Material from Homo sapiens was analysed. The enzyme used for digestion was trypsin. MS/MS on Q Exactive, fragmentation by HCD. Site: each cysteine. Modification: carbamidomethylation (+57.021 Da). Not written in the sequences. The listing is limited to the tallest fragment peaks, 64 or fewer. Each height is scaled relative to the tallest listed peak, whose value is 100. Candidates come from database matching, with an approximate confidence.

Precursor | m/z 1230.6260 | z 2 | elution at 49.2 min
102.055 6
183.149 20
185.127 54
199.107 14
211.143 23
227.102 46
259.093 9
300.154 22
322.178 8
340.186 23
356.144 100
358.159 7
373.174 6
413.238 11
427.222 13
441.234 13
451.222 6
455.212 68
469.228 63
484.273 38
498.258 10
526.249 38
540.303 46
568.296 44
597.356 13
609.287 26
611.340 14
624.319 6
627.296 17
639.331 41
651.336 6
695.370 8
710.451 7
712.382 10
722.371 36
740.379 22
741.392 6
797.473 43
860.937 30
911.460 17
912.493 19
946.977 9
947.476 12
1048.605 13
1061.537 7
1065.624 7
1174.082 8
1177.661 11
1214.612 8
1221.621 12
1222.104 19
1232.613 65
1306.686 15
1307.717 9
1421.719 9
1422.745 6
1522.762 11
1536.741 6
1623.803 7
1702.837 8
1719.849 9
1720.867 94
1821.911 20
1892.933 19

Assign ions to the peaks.
185.13 y1
300.15 y2
413.24 y3
484.27 y4
597.36 y5
797.47 y7
912.49 y8
1048.61 y9
1306.69 y11
1421.72 y12
1522.76 y13
1623.80 y14
1720.87 y15
860.94 y15++
1821.91 y16
911.46 y16++
946.98 y17++
1174.08 y21++
211.14 b2
340.19 b3
469.23 b4
568.30 b5
639.33 b6
740.38 b7
322.18 b3-H2O
722.37 b7-H2O
183.15 a2
441.23 a4
540.30 a5
611.34 a6
712.38 a7
1221.62 prec-H2O++
1222.10 prec-NH3++
199.11 internal TP
227.10 internal PE
259.09 internal EE
356.14 internal PEE
358.16 internal EEV
455.21 internal PEEV
526.25 internal PEEVA
627.30 internal PEEVAT
102.06 immonium E
947.48 y17++ isotope

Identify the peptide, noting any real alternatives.
LPEEVATPTTDEEK(+8)DSLIAIDR(+10)
Assignment confidence: almost certain, 99%

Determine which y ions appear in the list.
y1, y2, y3, y4, y5, y7, y8, y9, y11, y12, y13, y14, y15, y16, y17 and y21.

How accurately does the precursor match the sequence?
The computed m/z is 1230.6272; the error is therefore -1.0 ppm.